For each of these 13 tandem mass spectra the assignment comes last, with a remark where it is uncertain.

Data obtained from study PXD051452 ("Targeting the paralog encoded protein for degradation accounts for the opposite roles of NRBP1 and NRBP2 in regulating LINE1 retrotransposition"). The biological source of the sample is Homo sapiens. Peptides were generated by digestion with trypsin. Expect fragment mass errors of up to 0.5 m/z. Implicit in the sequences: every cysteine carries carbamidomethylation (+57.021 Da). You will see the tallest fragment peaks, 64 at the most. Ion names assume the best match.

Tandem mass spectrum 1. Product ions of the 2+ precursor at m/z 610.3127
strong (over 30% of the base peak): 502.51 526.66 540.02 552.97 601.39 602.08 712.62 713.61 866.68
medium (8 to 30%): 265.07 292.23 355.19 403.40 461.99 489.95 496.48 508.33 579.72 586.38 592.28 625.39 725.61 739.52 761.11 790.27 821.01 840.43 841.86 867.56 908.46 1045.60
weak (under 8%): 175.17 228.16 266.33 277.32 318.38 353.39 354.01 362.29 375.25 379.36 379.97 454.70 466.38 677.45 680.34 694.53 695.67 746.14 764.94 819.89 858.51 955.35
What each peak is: no assignments
Candidates: no confident match
Precursor neutral mass: 1218.611 Da

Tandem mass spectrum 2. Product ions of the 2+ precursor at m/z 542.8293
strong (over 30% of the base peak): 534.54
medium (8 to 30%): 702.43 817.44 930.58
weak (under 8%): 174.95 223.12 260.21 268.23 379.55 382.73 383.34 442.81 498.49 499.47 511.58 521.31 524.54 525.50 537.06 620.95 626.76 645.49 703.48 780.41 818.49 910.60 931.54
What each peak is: 817.44 [y7+], 702.43 [y6+], 930.58 [y8+], 818.49 [y7+ isotope], 931.54 [y8+ isotope], 498.49 [y4+], 703.48 [y6+ isotope], 645.49 [y5+], 268.23 [b2+], 910.60 [b8+], 499.47 [y4+ isotope]
Candidates:
  [Delta:H(2)C(2)]-KLDGFPLLR, probability 85%
Calculated mass: 1083.6441 Da | Matched intensity: 32% | Bond coverage: 6 of 8 | Protein: U2 small nuclear ribonucleoprotein A' (SNRPA1, P09661) | Organism: Homo sapiens | Precursor neutral mass: 1083.644 Da

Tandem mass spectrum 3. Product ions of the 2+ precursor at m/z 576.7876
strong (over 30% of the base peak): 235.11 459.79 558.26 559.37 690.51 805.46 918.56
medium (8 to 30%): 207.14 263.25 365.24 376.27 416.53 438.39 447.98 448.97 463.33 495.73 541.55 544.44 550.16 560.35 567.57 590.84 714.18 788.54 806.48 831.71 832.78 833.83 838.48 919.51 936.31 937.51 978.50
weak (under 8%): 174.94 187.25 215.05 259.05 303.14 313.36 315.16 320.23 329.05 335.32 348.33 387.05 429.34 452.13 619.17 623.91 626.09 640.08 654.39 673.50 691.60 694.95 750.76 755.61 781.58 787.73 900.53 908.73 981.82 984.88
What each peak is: 918.56 [y7+], 805.46 [y6+], 690.51 [y5+], 235.11 [b2+], 459.79 [y7++], 207.14 [a2+], 919.51 [y7+ isotope], 788.54 [b7+], 978.50 [b8+], 365.24 [y2+], 806.48 [y6+ isotope], 463.33 [b4+], 691.60 [y5+ isotope], 348.33 [b3+], 900.53 [y7-H2O+], 320.23 [a3+]
Candidates:
  SFLDDPIW[Trp->Kynurenin]R, probability 90%
Formula: C53H77N13O16 | Calculated mass: 1151.5611 Da | Matched intensity: 49% | Bond coverage: 5 of 8 | Protein: Cytoplasmic FMR1-interacting protein 1 (CYFIP1, Q7L576) | Organism: Homo sapiens | Precursor neutral mass: 1151.561 Da

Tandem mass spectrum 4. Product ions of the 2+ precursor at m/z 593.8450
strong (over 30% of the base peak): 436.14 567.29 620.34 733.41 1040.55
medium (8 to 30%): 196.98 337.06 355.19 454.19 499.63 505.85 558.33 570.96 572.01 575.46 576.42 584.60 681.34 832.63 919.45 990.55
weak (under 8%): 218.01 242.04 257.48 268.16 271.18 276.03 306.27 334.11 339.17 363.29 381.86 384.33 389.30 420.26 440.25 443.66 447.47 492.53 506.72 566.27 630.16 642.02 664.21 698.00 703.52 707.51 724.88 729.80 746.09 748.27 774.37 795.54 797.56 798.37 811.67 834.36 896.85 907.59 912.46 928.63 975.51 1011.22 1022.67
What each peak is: 733.41 [y6+], 620.34 [y5+], 436.14 [b5-H2O+], 567.29 [b6+], 1040.55 [b10+], 584.60 [parent-H2O++], 990.55 [y9+], 832.63 [y7+], 454.19 [b5+], 919.45 [y8+], 681.34 [b7+], 337.06 [b4-H2O+], 196.98 [b2+], 355.19 [b4+], 268.16 [b3+]
Candidates:
  [Delta:H(2)C(2)]-VAASVLNPYVK, probability 90%
Calculated mass: 1185.6758 Da | Matched intensity: 65% | Bond coverage: 7 of 10 | Protein: ATP synthase peripheral stalk subunit OSCP, mitochondrial (ATP5PO, P48047) | Organism: Homo sapiens | Precursor neutral mass: 1185.675 Da

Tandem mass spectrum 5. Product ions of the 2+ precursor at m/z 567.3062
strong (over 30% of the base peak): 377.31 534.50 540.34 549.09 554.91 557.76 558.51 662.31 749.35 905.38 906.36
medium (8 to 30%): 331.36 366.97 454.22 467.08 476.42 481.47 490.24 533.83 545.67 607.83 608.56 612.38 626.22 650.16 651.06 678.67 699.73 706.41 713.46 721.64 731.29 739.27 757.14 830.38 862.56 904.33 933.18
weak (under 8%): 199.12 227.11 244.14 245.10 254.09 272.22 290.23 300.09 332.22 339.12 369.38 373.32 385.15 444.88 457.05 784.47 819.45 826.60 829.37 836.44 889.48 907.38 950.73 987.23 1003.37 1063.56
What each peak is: 749.35 [y7+], 662.31 [y6+], 377.31 [y3+], 739.27 [b8-H2O+], 757.14 [b8+], 862.56 [y8+], 626.22 [b7-H2O+], 454.22 [b5-H2O+], 490.24 [y4+], 731.29 [y7-H2O+], 254.09 [b3-H2O+], 385.15 [b4+], 290.23 [y2+], 244.14 [a3+]
Candidates:
  EAALSTALSE[Methyl]K, probability 90%
Formula: C48H84N12O19 | Calculated mass: 1132.5976 Da | Matched intensity: 27% | Bond coverage: 6 of 10 | Protein: Prelamin-A/C (LMNA, P02545) | Organism: Homo sapiens | Precursor neutral mass: 1132.598 Da

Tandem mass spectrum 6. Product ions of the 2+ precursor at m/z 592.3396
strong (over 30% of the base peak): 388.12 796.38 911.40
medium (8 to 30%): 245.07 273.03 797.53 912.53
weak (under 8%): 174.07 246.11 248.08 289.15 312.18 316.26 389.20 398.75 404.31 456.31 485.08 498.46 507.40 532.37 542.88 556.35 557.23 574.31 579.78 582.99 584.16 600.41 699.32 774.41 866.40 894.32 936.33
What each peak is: 911.40 [y9+], 796.38 [y8+], 388.12 [b3+], 245.07 [a2+], 273.03 [b2+], 797.53 [y8+ isotope], 912.53 [y9+ isotope], 398.75 [y8++], 600.41 [y6+], 389.20 [b3+ isotope], 485.08 [b4+], 404.31 [y4+], 699.32 [y7+], 248.08 [y2+]
Candidates:
  [Delta:H(2)C(2)]-VFDPVPVGVTK, probability 60%
Precursor neutral mass: 1182.665 Da

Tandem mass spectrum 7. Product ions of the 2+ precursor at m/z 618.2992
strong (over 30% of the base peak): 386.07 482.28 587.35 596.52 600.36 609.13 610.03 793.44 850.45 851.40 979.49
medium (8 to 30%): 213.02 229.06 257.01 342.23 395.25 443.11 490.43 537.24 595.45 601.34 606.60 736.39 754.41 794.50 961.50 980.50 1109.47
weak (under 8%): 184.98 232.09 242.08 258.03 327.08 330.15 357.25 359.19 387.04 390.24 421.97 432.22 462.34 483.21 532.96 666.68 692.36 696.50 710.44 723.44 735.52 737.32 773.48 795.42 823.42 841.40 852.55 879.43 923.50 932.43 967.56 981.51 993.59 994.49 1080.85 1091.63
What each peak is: 850.45 [y8+], 979.49 [y9+], 609.13 [parent-H2O++], 482.28 [y4+], 793.44 [y7+], 386.07 [b3+], 851.40 [y8+ isotope], 980.50 [y9+ isotope], 257.01 [b2+], 443.11 [b4+], 794.50 [y7+ isotope], 736.39 [b7-H2O+], 595.45 [y5+], 229.06 [a2+], 395.25 [y3+], 490.43 [y9++], 754.41 [b7+], 961.50 [y9-H2O+], 696.50 [y6+], 483.21 [y4+ isotope], 737.32 [b7-H2O+ isotope], 232.09 [y2+], 823.42 [b8-H2O+], 387.04 [b3+ isotope], 841.40 [b8+]
Candidates:
  [Delta:H(2)C(2)]-TEEGPTLSYGR, probability 70%
Precursor neutral mass: 1234.584 Da

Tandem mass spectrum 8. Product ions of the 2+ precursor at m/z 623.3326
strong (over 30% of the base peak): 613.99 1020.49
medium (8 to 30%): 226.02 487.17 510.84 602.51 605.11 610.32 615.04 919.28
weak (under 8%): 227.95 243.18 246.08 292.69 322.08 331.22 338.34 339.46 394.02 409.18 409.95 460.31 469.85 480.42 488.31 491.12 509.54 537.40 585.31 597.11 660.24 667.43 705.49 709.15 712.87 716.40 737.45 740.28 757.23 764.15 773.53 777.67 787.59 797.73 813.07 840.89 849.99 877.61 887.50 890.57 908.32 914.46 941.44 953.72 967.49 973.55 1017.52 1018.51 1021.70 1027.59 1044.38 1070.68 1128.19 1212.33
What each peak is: 613.99 [parent-H2O++], 1020.49 [y10+], 510.84 [y10++], 226.02 [b2+], 537.40 [y5+], 737.45 [y7+], 509.54 [b5+], 338.34 [y2+], 409.18 [y3+], 890.57 [b10-H2O+], 480.42 [y4+]
Candidates:
  [Delta:H(2)C(2)]-AQPSVSLGAAYR, probability 85%
Calculated mass: 1244.6513 Da | Matched intensity: 53% | Bond coverage: 6 of 11 | Protein: RNA-binding protein 14 (RBM14, Q96PK6) | Organism: Homo sapiens | Precursor neutral mass: 1244.651 Da

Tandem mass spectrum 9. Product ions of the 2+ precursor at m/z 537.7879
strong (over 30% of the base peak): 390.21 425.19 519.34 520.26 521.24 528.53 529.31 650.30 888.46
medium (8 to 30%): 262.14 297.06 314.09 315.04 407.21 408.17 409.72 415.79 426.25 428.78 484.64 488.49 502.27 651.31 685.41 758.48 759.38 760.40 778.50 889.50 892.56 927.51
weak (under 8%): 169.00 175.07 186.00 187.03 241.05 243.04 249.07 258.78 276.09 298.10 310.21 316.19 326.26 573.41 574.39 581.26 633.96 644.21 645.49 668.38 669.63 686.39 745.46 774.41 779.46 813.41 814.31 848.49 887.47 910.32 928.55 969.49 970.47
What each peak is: 425.19 [b4+], 528.53 [parent-H2O++], 520.26 [b5-H2O+ or y4-NH3+], 650.30 [y5+], 390.21 [y3+], 262.14 [y2+], 685.41 [b6+], 651.31 [y5+ isotope], 426.25 [b4+ isotope], 892.56 [y7+], 407.21 [b4-H2O+], 297.06 [b3+], 778.50 [y6+], 813.41 [b7+], 668.38 [b6-NH3+], 175.07 [y1+], 686.39 [b6+ isotope], 779.46 [y6+ isotope], 814.31 [b7+ isotope]
Candidates:
  [Delta:H(2)C(2)]-VGNQIFQSR, probability 70%
Precursor neutral mass: 1073.561 Da

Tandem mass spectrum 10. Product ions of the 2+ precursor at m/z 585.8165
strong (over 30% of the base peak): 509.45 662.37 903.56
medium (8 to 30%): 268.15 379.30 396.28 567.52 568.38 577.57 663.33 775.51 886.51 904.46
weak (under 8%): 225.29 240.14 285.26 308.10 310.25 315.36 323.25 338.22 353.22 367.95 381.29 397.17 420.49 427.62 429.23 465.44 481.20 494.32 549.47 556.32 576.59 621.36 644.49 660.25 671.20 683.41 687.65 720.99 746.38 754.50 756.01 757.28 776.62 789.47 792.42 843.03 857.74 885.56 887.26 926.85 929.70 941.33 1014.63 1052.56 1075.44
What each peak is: 662.37 [y6+], 903.56 [y8+], 509.45 [b4+], 775.51 [y7+], 396.28 [b3+], 268.15 [b2+], 886.51 [y8-NH3+], 663.33 [y6+ isotope], 379.30 [y3+ or b3-NH3+], 904.46 [y8+ isotope], 494.32 [y4+], 885.56 [y8-H2O+], 776.62 [y7+ isotope], 397.17 [b3+ isotope], 792.42 [b7+]
Candidates:
  [Delta:H(2)C(2)]-LQQLPADFGR, probability 90%
Calculated mass: 1169.6193 Da | Matched intensity: 70% | Bond coverage: 5 of 9 | Protein: Leucine-rich repeat-containing protein 59 (LRRC59, Q96AG4) | Organism: Homo sapiens | Precursor neutral mass: 1169.618 Da

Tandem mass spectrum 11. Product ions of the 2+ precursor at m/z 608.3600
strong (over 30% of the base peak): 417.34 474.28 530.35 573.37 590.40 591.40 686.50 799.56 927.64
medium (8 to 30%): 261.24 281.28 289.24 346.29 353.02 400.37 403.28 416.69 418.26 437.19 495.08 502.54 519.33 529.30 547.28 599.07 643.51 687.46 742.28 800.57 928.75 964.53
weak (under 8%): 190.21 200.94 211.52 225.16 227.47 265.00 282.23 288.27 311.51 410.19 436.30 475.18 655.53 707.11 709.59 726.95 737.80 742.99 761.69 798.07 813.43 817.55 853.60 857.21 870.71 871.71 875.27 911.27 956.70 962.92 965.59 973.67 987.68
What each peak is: 686.50 [y6+], 927.64 [y9+], 417.34 [b4+], 573.37 [y5+], 530.35 [b5+], 799.56 [y7+], 474.28 [y4+], 928.75 [y9+ isotope], 687.46 [y6+ isotope], 418.26 [b4+ isotope], 261.24 [a2+], 346.29 [b3+], 403.28 [y3+], 800.57 [y7+ isotope], 289.24 [b2+], 643.51 [b6+], 400.37 [y7++], 475.18 [y4+ isotope], 813.43 [b8+], 853.60 [y8-NH3+], 870.71 [y8+]
Candidates:
  [Delta:H(2)C(2)]-VYGAILVAVER, probability 90%
Calculated mass: 1214.7023 Da | Matched intensity: 56% | Bond coverage: 7 of 10 | Protein: TAF6-like RNA polymerase II p300/CBP-associated factor-associated factor 65 kDa subunit 6L (TAF6L, Q9Y6J9) | Organism: Homo sapiens | Precursor neutral mass: 1214.705 Da

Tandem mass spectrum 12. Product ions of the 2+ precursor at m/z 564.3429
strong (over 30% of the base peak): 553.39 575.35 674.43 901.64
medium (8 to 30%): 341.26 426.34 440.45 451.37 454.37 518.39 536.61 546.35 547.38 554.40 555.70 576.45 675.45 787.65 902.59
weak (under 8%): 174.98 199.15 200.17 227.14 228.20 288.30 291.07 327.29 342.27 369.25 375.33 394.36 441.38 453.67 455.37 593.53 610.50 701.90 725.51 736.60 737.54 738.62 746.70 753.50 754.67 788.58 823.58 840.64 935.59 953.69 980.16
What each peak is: 575.35 [y5+], 674.43 [y6+], 901.64 [y8+], 553.39 [b5+], 555.70 [parent-H2O++], 576.45 [y5+ isotope], 454.37 [b4+], 902.59 [y8+ isotope], 341.26 [b3+], 675.45 [y6+ isotope], 426.34 [a4+], 554.40 [b5+ isotope], 787.65 [y7+], 451.37 [y8++], 518.39 [y4+], 375.33 [y3+], 199.15 [a2+], 227.14 [b2+], 455.37 [b4+ isotope], 288.30 [y2+], 593.53 [b6-NH3+], 736.60 [b7-NH3+], 753.50 [b7+], 610.50 [b6+], 953.69 [b9+], 788.58 [y7+ isotope], 935.59 [b9-H2O+], 754.67 [b7+ isotope], 737.54 [b7-NH3+ isotope]
Candidates:
  LINLVGE[Methyl]SLR, probability 90%
Formula: C50H90N14O15 | Calculated mass: 1126.6710 Da | Matched intensity: 85% | Bond coverage: 8 of 9 | Protein: Large proline-rich protein BAG6 (BAG6, P46379) | Organism: Homo sapiens | Precursor neutral mass: 1126.671 Da

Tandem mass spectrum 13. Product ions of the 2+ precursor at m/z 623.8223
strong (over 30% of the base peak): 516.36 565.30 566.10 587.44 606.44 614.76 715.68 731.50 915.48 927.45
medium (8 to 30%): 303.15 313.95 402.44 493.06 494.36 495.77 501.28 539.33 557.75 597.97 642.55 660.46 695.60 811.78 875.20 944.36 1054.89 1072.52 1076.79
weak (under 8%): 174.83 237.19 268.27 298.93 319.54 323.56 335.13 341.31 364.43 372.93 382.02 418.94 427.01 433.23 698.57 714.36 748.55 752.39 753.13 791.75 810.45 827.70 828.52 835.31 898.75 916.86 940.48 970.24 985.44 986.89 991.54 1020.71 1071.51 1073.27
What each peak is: 516.36 [y4+], 715.68 [y6+], 614.76 [parent-H2O++], 915.48 [y8+], 587.44 [y5+], 731.50 [b7+], 927.45 [b9-NH3+], 303.15 [y2+], 944.36 [b9+], 402.44 [y3+], 660.46 [b6+], 1072.52 [b10+], 642.55 [b6-H2O+], 698.57 [y6-NH3+], 714.36 [b7-NH3+]
Candidates:
  STE[Methyl]SLQANVQR, probability 85%
Formula: C50H87N17O20 | Calculated mass: 1245.6313 Da | Matched intensity: 42% | Bond coverage: 7 of 10 | Protein: Large ribosomal subunit protein eL13 (RPL13, P26373) | Organism: Homo sapiens | Precursor neutral mass: 1245.630 Da